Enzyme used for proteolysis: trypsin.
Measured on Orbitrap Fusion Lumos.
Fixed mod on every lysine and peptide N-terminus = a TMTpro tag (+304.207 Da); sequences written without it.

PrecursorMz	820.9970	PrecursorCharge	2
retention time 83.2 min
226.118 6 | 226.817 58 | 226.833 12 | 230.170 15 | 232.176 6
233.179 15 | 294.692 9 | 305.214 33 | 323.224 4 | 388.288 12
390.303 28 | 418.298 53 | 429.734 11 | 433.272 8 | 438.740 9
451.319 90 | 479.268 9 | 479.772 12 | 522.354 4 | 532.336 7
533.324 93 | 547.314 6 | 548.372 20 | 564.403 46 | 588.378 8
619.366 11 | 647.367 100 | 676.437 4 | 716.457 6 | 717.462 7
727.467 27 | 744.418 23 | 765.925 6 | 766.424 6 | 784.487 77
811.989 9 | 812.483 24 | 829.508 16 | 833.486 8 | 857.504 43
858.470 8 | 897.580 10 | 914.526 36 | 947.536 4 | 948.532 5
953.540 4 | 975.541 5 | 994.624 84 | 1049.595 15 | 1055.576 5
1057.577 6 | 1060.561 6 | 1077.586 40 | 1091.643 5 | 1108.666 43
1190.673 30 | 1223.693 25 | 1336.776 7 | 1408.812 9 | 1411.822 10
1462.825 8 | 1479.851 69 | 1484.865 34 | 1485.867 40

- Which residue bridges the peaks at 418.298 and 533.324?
  Delta = 115.026; match: aspartate (D) (residue mass 115.027).

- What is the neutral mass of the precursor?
  The m/z less the proton mass (1.00728), all multiplied by 2, is 1639.979 Da.

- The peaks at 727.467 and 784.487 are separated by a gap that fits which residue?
  The observed gap, 57.020, agrees with the residue mass of glycine (G), 57.021.

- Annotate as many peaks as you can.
  451.319 -> y1 +K | 564.403 -> y2 +L | 727.467 -> y3 +Y | 784.487 -> y4 +G | 994.624 -> y6 +PL | 1108.666 -> y7 +N | 1223.693 -> y8 +D | 418.298 -> b1 +I | 533.324 -> b2 +D | 647.367 -> b3 +N | 744.418 -> b4 +P | 857.504 -> b5 +L | 914.526 -> b6 +G | 1077.586 -> b7 +Y | 1190.673 -> b8 +L | 1091.643 -> y7-NH3 | 1060.561 -> b7-NH3 | 390.303 -> a1 | 619.366 -> a3 | 829.508 -> a5 | 1049.595 -> a7 | 811.989 -> parent-H2O++ | 812.483 -> parent-NH3++ | 305.214 -> intact tag

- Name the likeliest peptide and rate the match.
  IDNPLGYLK (99%)

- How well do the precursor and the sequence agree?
  Theoretical m/z 820.9970; mass error 0.0 ppm.

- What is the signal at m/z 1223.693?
  That's y8 at m/z 1223.693, in other words the last 8 residues (DNPLGYLK), charge 1+.